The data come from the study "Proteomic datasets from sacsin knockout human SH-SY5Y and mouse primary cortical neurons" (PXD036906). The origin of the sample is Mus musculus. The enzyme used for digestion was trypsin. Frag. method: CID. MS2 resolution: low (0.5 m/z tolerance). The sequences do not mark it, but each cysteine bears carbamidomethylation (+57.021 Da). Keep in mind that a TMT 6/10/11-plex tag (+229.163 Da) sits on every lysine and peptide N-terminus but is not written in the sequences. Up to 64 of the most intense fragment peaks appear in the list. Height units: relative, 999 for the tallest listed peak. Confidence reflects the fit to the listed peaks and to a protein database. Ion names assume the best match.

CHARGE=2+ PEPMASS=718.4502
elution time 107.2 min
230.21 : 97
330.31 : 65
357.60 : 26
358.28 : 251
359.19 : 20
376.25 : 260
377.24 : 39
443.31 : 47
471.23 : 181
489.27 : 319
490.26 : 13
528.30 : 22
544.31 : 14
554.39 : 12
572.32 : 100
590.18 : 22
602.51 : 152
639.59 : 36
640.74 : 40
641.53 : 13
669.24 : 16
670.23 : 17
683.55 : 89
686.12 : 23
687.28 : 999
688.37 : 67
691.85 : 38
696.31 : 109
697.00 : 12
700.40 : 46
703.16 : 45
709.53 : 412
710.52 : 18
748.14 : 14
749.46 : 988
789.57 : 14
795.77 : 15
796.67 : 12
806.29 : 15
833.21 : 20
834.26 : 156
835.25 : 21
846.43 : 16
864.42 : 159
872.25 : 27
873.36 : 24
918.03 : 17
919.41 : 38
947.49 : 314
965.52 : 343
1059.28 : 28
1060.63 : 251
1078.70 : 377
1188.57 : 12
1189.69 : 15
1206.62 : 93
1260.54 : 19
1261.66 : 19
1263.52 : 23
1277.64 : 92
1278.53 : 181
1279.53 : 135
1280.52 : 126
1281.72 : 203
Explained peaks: 376.25 [y1 +K], 489.27 [y2 +L], 602.51 [y3 +I], 749.46 [y4 +F], 864.42 [y5 +D], 965.52 [y6 +T], 1078.70 [y7 +L], 358.28 [b1 +Q], 471.23 [b2 +L], 572.32 [b3 +T], 687.28 [b4 +D], 834.26 [b5 +F], 947.49 [b6 +I], 330.31 [a1], 443.31 [a2], 544.31 [a3], 919.41 [a6], 1060.63 [b7 or y7-18], 709.53 [precursor-18^2], 377.24 [y1 13C], 490.26 [y2 13C], 688.37 [b4 13C], 835.25 [b5 13C]
Match: QLTDFILK
Match confidence: secure, 99%
Modifications: only the fixed ones; Intensity explained: 75%; Cleavages seen: 7 of 7; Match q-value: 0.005; Precursor neutral mass: 1434.886 Da; Cleavage: one end was not made by the enzyme; Order not shown by the fragments: none